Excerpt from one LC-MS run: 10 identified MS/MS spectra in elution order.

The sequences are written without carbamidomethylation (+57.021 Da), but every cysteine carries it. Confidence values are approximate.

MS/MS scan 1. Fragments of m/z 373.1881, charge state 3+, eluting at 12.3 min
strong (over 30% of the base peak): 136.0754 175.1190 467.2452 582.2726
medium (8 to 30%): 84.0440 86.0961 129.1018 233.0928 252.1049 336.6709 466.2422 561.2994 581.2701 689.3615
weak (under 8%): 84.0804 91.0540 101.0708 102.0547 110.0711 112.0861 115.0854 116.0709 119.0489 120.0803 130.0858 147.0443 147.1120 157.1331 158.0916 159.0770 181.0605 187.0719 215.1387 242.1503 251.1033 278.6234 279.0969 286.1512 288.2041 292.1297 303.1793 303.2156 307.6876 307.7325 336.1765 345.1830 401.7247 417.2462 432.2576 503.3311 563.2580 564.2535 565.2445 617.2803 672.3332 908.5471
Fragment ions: 175.1190 (y(1)) | 303.2156 (y(2)) | 432.2576 (y(3)) | 561.2994 (y(4)) | 689.3615 (y(5)) | 345.1830 (y(5)++) | 401.7247 (y(6)++) | 158.0916 (y(1)-NH3) | 672.3332 (y(5)-NH3) | 336.1765 (y(5)-H2O++) | 336.6709 (y(5)-NH3++) | 102.0547 (a(1)) | 84.0440 (imm E-H2O) | 84.0804 (imm K-NH3) | 86.0961 (imm L/I) | 101.0708 (imm Q) | 112.0861 (imm R-NH3)
First choice: EDALQEEKR
Conf.: 99%
Lower-ranked matches: none
Molecular formula: C45H76N14O19
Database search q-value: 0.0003
Organism: Toxoplasma gondii
Order not shown by the fragments: E1-A3

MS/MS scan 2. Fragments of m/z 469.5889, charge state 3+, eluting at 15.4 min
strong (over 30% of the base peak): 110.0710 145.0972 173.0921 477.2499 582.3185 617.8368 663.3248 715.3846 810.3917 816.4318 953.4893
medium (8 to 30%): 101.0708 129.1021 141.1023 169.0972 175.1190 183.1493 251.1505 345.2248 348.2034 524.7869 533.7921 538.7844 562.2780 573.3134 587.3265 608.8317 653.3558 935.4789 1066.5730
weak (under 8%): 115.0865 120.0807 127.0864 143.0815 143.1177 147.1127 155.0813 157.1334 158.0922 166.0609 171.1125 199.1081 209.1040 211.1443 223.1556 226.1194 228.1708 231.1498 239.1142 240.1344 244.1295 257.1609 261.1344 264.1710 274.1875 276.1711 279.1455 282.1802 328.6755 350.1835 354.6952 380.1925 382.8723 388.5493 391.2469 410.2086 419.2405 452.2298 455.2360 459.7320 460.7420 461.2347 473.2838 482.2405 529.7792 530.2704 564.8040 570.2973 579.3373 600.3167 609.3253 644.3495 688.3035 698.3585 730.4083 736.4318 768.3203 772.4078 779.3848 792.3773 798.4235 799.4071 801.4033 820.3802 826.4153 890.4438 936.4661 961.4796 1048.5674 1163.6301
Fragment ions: 175.1190 (y(1)) | 274.1875 (y(2)) | 345.2248 (y(3)) | 473.2838 (y(4)) | 587.3265 (y(5)) | 715.3846 (y(6)) | 816.4318 (y(7)) | 953.4893 (y(8)) | 477.2499 (y(8)++) | 1066.5730 (y(9)) | 533.7921 (y(9)++) | 1163.6301 (y(10)) | 582.3185 (y(10)++) | 388.5493 (y(10)+++) | 617.8368 (y(11)++) | 653.3558 (y(12)++) | 173.0921 (b(2)) | 244.1295 (b(3)) | 158.0922 (y(1)-NH3) | 257.1609 (y(2)-NH3) | 570.2973 (y(5)-NH3) | 698.3585 (y(6)-NH3) | 798.4235 (y(7)-H2O) | 799.4071 (y(7)-NH3) | 935.4789 (y(8)-H2O) | 936.4661 (y(8)-NH3) | 1048.5674 (y(9)-H2O) | 524.7869 (y(9)-H2O++) | 608.8317 (y(11)-H2O++) | 609.3253 (y(11)-NH3++) | 644.3495 (y(12)-H2O++) | 155.0813 (b(2)-H2O) | 226.1194 (b(3)-H2O) | 573.3134 (b(6)-H2O) | 145.0972 (a(2)) | 115.0865 (int AA-CO) | 141.1023 (int AP-CO) | 143.0815 (int AA) | 143.1177 (int AV-CO) | 169.0972 (int AP) | 171.1125 (int AV) | 183.1493 (int PI-CO) | 211.1443 (int PI) | 223.1556 (int IH-CO) | 239.1142 (int HT) | 240.1344 (int AAP) | 251.1505 (int IH) | 282.1802 (int API) | 348.2034 (int PIH) | 419.2405 (int APIH) | 101.0708 (imm Q) | 110.0710 (imm H)
First choice: TAAPIHTQNQAVR
Conf.: 99%
Lower-ranked matches: none
Molecular formula: C59H99N21O19
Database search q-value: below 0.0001
Organism: Toxoplasma gondii
Order not shown by the fragments: none

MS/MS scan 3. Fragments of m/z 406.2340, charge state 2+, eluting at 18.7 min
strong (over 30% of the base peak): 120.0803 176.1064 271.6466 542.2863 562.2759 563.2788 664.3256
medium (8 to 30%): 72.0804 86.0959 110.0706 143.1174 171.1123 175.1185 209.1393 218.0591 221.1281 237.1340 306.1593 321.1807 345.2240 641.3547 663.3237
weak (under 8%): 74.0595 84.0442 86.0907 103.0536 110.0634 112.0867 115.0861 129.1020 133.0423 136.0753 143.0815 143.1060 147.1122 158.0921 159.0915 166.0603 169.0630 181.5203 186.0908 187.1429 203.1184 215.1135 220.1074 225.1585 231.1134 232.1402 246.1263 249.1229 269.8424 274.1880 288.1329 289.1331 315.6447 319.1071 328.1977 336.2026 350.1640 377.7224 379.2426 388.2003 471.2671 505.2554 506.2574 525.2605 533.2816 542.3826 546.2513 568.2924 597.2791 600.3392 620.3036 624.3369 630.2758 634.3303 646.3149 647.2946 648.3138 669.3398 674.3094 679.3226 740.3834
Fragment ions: 175.1185 (y(1)) | 306.1593 (y(2)) | 542.2863 (y(4)) | 271.6466 (y(4)++) | 641.3547 (y(5)) | 321.1807 (y(5)++) | 377.7224 (y(6)++) | 171.1123 (b(2)) | 158.0921 (y(1)-NH3) | 289.1331 (y(2)-NH3) | 388.2003 (y(3)-NH3) | 525.2605 (y(4)-NH3) | 143.1174 (a(2)) | 336.2026 (int VHV) | 72.0804 (imm V) | 86.0959 (imm L/I) | 110.0706 (imm H) | 112.0867 (imm R-NH3)
First choice: GLVHVMR
Conf.: 98%
Lower-ranked matches: none
Molecular formula: C35H62N12O8S
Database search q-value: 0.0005
Organism: Toxoplasma gondii
Order not shown by the fragments: H4-V5
Another precursor seems to contribute: FTGCIGR, charge 2, m/z 405.70; its peaks: 232.1402 (y(2)) | 249.1229 (b(2)) | 345.2240 (y(3)) | 505.2554 (y(4)) | 562.2759 (y(5)) | 663.3237 (y(6))

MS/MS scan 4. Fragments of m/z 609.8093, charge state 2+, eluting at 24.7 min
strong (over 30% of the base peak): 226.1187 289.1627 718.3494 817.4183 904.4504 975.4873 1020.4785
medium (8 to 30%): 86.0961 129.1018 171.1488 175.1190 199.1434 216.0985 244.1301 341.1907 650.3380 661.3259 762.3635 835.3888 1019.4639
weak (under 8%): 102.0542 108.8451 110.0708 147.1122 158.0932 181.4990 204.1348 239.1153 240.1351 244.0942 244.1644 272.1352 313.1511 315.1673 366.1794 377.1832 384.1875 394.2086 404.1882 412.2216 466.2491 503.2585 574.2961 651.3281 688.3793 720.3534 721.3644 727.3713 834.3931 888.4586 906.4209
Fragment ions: 175.1190 (y(1)) | 289.1627 (y(2)) | 404.1882 (y(3)) | 503.2585 (y(4)) | 574.2961 (y(5)) | 661.3259 (y(6)) | 718.3494 (y(7)) | 817.4183 (y(8)) | 904.4504 (y(9)) | 975.4873 (y(10)) | 244.1301 (b(3)) | 315.1673 (b(4)) | 158.0932 (y(1)-NH3) | 272.1352 (y(2)-NH3) | 226.1187 (b(3)-H2O) | 384.1875 (b(5)-H2O) | 216.0985 (int GSA)
First choice: GSVASVGSAVDNR
Conf.: 99%
Lower-ranked matches: none
Molecular formula: C48H83N17O20
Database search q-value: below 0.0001
Organism: Toxoplasma gondii
Order not shown by the fragments: G1-V3

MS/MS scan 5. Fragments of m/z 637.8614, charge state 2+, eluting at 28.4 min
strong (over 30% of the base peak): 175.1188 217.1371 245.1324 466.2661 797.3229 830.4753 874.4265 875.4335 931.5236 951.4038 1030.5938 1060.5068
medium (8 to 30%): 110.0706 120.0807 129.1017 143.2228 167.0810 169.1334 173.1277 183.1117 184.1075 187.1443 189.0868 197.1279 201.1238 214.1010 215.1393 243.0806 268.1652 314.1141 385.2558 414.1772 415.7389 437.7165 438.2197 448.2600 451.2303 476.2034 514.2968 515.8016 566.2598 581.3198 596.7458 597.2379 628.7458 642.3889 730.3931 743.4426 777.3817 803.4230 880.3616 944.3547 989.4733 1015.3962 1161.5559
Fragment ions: 175.1188 (y(1)) | 385.2558 (y(3)) | 514.2968 (y(4)) | 642.3889 (y(5)) | 743.4426 (y(6)) | 830.4753 (y(7)) | 415.7389 (y(7)++) | 931.5236 (y(8)) | 466.2661 (y(8)++) | 1030.5938 (y(9)) | 515.8016 (y(9)++) | 581.3198 (y(10)++) | 245.1324 (b(2)) | 217.1371 (a(2)) | 173.1277 (int VT-CO) | 183.1117 (int VT-H2O) | 189.0868 (int TS) | 201.1238 (int VT)
First choice: LMVTSTKEPIR
Conf.: 99%
Lower-ranked matches: none
Molecular formula: C55H99N15O17S
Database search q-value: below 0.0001
Organism: Toxoplasma gondii
Order not shown by the fragments: P9-I10

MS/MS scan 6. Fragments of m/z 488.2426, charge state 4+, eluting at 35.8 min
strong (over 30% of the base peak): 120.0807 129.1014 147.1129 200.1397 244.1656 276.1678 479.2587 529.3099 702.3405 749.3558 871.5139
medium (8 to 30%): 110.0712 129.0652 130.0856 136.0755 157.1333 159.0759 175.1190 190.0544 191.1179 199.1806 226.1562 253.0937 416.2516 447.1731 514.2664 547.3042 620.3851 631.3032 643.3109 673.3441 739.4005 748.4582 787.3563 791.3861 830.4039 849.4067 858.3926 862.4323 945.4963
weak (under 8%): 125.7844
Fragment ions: 147.1129 (y(1)) | 244.1656 (y(2)) | 945.4963 (y(9)) | 514.2664 (b(4)) | 643.3109 (b(5)) | 787.3563 (b(7)) | 858.3926 (b(8)) | 129.1014 (y(1)-H2O) | 130.0856 (y(1)-NH3) | 226.1562 (y(2)-H2O) | 191.1179 (b(3)-H2O++) | 830.4039 (a(8)) | 447.1731 (int GHHD) | 110.0712 (imm H) | 120.0807 (imm F)
First choice: LREDEGSAFAALGHHDPK
Conf.: 90%
Lower-ranked matches: none
Molecular formula: C84H128N26O28
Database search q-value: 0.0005
Organism: Toxoplasma gondii
Order not shown by the fragments: L1-D4, G6-S7, A10-D16

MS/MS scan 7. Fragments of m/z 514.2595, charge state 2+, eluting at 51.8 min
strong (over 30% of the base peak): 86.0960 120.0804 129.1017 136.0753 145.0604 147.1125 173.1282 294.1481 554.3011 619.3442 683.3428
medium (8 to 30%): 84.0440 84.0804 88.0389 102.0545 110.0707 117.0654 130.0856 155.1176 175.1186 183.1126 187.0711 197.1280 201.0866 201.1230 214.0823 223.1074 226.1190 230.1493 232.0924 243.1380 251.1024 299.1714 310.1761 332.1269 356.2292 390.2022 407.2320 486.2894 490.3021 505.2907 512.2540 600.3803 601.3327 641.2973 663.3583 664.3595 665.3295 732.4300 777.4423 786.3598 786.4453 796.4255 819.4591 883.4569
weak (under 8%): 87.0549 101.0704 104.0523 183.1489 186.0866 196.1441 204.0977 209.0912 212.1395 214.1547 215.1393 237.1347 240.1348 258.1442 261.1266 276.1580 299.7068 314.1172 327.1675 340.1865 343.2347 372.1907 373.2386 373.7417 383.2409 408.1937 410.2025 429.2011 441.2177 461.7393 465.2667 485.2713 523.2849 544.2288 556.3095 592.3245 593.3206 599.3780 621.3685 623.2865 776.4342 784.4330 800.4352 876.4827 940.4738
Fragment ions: 147.1125 (y(1)) | 294.1481 (y(2)) | 407.2320 (y(3)) | 554.3011 (y(4)) | 683.3428 (y(5)) | 796.4255 (y(6)) | 883.4569 (y(7)) | 940.4738 (y(8)) | 145.0604 (b(2)) | 232.0924 (b(3)) | 129.1017 (y(1)-H2O) | 130.0856 (y(1)-NH3) | 230.1493 (y(2)-CH4SO) | 343.2347 (y(3)-CH4SO) | 390.2022 (y(3)-NH3) | 490.3021 (y(4)-CH4SO) | 619.3442 (y(5)-CH4SO) | 665.3295 (y(5)-H2O) | 732.4300 (y(6)-CH4SO) | 819.4591 (y(7)-CH4SO) | 876.4827 (y(8)-CH4SO) | 461.7393 (y(8)-H2O++) | 214.0823 (b(3)-H2O) | 327.1675 (b(4)-H2O) | 117.0654 (a(2)) | 204.0977 (a(3)) | 240.1348 (int GSL-H2O) | 258.1442 (int GSL) | 408.1937 (int FLM(ox)) | 84.0440 (imm E-H2O) | 84.0804 (imm K-NH3) | 86.0960 (imm L/I) | 102.0545 (imm E) | 104.0523 (imm M) | 120.0804 (imm F)
First choice: SGSLEFLM(ox)K
Conf.: 99%
Lower-ranked matches: none
Molecular formula: C45H74N10O15S
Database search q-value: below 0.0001
Organism: Toxoplasma gondii
Order not shown by the fragments: none
Another precursor seems to contribute: NKIEADDIEAMYK, charge 3, m/z 513.92; its peaks: 310.1761 (y(2)) | 356.2292 (b(3)) | 441.2177 (y(3)) | 485.2713 (b(4)) | 512.2540 (y(4)) | 556.3095 (b(5)) | 641.2973 (y(5)) | 786.3598 (b(7))

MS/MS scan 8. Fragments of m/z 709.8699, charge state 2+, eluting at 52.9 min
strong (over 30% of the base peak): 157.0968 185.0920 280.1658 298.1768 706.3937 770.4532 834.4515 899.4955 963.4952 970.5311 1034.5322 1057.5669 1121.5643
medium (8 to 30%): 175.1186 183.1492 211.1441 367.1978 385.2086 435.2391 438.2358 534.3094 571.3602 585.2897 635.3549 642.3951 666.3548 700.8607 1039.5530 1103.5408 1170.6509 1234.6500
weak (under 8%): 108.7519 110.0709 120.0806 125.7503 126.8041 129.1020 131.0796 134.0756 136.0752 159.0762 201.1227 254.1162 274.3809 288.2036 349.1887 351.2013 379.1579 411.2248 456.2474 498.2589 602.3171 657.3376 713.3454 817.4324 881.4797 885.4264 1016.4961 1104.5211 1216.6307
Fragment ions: 175.1186 (y(1)) | 288.2036 (y(2)) | 435.2391 (y(3)) | 534.3094 (y(4)) | 635.3549 (y(5)) | 706.3937 (y(6)) | 834.4515 (y(7)) | 963.4952 (y(8)) | 1034.5322 (y(9)) | 1121.5643 (y(10)) | 1234.6500 (y(11)) | 666.3548 (y(12)++) | 185.0920 (b(2)) | 298.1768 (b(3)) | 385.2086 (b(4)) | 456.2474 (b(5)) | 585.2897 (b(6)) | 713.3454 (b(7)) | 885.4264 (b(9)) | 571.3602 (y(5)-CH4SO) | 642.3951 (y(6)-CH4SO) | 770.4532 (y(7)-CH4SO) | 817.4324 (y(7)-NH3) | 899.4955 (y(8)-CH4SO) | 970.5311 (y(9)-CH4SO) | 1057.5669 (y(10)-CH4SO) | 1170.6509 (y(11)-CH4SO) | 1216.6307 (y(11)-H2O) | 280.1658 (b(3)-H2O) | 367.1978 (b(4)-H2O) | 438.2358 (b(5)-H2O) | 157.0968 (a(2)) | 700.8607 (precursor-H2O++) | 159.0762 (int SA) | 183.1492 (int PL-CO) | 201.1227 (int LS) | 211.1441 (int PL) | 498.2589 (int PLSAE)
First choice: SPLSAEQATVM(ox)IR
Conf.: 99%
Lower-ranked matches: none
Molecular formula: C59H103N17O21S
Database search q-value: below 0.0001
Organism: Toxoplasma gondii
Order not shown by the fragments: none

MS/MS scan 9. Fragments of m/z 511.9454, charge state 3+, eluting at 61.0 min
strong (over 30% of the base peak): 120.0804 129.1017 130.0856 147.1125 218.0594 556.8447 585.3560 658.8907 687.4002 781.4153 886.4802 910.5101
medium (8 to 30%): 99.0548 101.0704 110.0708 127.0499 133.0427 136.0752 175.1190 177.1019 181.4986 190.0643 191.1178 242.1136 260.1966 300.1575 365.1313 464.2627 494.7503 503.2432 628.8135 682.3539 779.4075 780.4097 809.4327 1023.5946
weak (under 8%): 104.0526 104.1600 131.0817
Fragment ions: 147.1125 (y(1)) | 260.1966 (y(2)) | 556.8447 (y(11)++) | 585.3560 (y(12)++) | 658.8907 (y(13)++) | 687.4002 (y(14)++) | 218.0594 (b(2)) | 365.1313 (b(3)) | 129.1017 (y(1)-H2O) | 130.0856 (y(1)-NH3) | 628.8135 (b(13)-H2O++) | 133.0427 (a(1)) | 190.0643 (a(2)) | 120.0804 (imm F)
First choice: CGFGGSLLRPSAALK
Conf.: 90%
Lower-ranked matches: none
Molecular formula: C67H112N20O19S
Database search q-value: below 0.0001
Organism: Toxoplasma gondii
Order not shown by the fragments: G5-A13

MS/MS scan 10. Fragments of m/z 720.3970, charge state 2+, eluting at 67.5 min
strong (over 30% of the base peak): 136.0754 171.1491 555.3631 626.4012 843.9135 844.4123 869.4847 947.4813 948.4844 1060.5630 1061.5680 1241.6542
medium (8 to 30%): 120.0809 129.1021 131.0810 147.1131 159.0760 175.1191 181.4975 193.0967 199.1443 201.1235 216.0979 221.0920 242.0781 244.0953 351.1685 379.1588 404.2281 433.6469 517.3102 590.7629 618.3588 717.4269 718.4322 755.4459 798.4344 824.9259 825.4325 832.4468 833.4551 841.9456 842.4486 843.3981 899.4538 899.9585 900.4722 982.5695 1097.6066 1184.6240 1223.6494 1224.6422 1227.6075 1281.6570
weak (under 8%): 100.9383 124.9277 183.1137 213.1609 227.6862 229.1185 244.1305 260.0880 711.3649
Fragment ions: 175.1191 (y(1)) | 555.3631 (y(5)) | 626.4012 (y(6)) | 755.4459 (y(7)) | 869.4847 (y(8)) | 982.5695 (y(9)) | 1097.6066 (y(10)) | 1184.6240 (y(11)) | 1241.6542 (y(12)) | 199.1443 (b(2)) | 1223.6494 (y(12)-H2O) | 171.1491 (a(2)) | 242.0781 (int GSD-H2O) | 244.1305 (int VGS) | 260.0880 (int GSD)
First choice: VVGSDLNEAPLGLR
Conf.: 99%
Lower-ranked matches: none
Molecular formula: C62H106N18O21
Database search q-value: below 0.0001
Organism: Toxoplasma gondii
Order not shown by the fragments: P10-L13

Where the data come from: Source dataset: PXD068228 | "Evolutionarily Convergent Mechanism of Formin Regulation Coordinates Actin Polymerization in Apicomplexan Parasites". Biological source: Toxoplasma gondii ME49. Sample details: strain: ME49; extract: in-gel tryptic digest. Protein digestion was performed with trypsin. Mass spectrometer: Orbitrap Eclipse.